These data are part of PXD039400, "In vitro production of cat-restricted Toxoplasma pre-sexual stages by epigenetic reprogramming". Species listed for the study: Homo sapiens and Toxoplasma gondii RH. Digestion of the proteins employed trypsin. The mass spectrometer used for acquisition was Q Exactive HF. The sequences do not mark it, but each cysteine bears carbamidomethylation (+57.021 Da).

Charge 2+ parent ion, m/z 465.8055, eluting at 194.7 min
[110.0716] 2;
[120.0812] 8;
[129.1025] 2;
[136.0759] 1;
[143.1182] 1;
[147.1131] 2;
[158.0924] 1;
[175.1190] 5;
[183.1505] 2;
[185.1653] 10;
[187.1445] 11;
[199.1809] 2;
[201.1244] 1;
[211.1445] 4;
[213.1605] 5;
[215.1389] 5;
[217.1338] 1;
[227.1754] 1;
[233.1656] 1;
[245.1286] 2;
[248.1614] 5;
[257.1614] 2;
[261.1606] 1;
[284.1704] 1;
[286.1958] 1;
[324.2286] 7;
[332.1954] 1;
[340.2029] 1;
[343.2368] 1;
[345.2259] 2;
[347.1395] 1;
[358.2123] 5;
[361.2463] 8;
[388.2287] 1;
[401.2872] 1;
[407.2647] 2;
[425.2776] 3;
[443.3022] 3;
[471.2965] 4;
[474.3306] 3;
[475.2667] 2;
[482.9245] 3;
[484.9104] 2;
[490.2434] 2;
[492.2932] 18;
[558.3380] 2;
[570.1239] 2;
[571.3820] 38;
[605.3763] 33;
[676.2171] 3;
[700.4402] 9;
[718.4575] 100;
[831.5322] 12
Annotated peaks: 147.1131 y1 +K, 248.1614 y2 +T, 361.2463 y3 +L, 474.3306 y4 +L, 571.3820 y5 +P, 286.1958 y5^2, 718.4575 y6 +F, 831.5322 y7 +L, 213.1605 b2 +VL, 129.1025 y1-H2O, 343.2368 y3-H2O, 700.4402 y6-H2O, 407.2647 y7-H2O^2, 185.1653 a2, 183.1505 internal PL-CO, 187.1445 internal LT-CO, 199.1809 internal LL-CO, 211.1445 internal PL, 215.1389 internal LT, 217.1338 internal FP-CO, 227.1754 internal LL, 233.1656 internal LF-CO, 245.1286 internal FP, 261.1606 internal LF, 324.2286 internal PLL, 358.2123 internal LFP, 425.2776 internal PLLT, 471.2965 internal LFPL, 120.0812 imm. F
Proposed sequence: VLFPLLTK
How sure: 99%
PTMs: none
Error: +1.6 ppm
Backbone bonds with an ion: 7 of 7
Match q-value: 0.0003
Precursor neutral mass: 929.596 Da